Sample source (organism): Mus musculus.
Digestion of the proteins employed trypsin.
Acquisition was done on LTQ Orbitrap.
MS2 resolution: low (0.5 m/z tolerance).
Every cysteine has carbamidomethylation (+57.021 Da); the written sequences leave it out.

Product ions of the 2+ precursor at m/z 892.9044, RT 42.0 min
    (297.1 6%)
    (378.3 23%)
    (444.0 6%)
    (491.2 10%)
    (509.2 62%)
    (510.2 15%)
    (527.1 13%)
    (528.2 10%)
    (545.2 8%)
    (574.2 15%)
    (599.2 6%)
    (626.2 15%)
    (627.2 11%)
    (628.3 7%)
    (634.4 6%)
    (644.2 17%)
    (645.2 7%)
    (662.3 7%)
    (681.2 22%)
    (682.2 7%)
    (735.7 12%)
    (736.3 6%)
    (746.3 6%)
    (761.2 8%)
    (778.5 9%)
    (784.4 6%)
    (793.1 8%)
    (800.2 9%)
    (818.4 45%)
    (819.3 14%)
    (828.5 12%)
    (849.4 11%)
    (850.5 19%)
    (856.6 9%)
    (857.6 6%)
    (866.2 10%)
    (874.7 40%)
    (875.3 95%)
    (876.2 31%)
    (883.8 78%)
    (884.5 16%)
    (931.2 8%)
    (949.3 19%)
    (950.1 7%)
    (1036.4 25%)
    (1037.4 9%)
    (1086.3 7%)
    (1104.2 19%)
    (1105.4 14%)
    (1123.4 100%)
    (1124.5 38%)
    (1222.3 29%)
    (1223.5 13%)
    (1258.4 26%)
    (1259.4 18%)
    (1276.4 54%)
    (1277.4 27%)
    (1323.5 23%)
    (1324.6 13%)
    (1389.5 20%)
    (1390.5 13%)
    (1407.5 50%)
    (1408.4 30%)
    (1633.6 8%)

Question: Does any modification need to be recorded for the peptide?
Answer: Affirmative: a heavy SILAC label on K16.

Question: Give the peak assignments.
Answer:
  378.3 y3 +PQK(+6)
  509.2 y4 +M
  681.2 y6 +GD
  818.4 y7 +H
  1036.4 y9 +SM
  1123.4 y10 +S
  1222.3 y11 +V
  1323.5 y12 +T
  735.7 y13^2 +F
  793.1 y14^2 +N
  828.5 y15^2 +A
  1104.2 b10
  1276.4 b12 +GD
  1407.5 b13 +M
  491.2 y4-H2O
  800.2 y7-H2O
  931.2 y8-H2O
  297.1 b3-H2O
  444.0 b4-H2O
  545.2 b5-H2O
  644.2 b6-H2O
  1086.3 b10-H2O
  1258.4 b12-H2O
  1389.5 b13-H2O
  634.4 a6
  949.3 y8 or b9-H2O
  883.8 parent-H2O^2
  510.2 y4 13C
  682.2 y6 13C
  1037.4 y9 13C
  1105.4 b10 13C
  1124.5 y10 13C
  1277.4 b12 13C
  1324.6 y12 13C
  1408.4 b13 13C

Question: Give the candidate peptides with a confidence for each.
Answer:
#1 EANFTVSSMHGDMPQK(+6) [99%]

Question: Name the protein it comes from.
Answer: Eukaryotic initiation factor 4A-III (Eif4a3, Q91VC3), residues 299 to 314 (not unique: other genes encoding it, 2).

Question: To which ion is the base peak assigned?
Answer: For m/z 1123.4, the assignment is y10: the last 10 residues (SSMHGDMPQK), charge 1+.

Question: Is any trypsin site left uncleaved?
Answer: There are none.

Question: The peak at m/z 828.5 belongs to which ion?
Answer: The m/z 828.5 peak is y15^2, meaning the last 15 residues (ANFTVSSMHGDMPQK), charge 2+.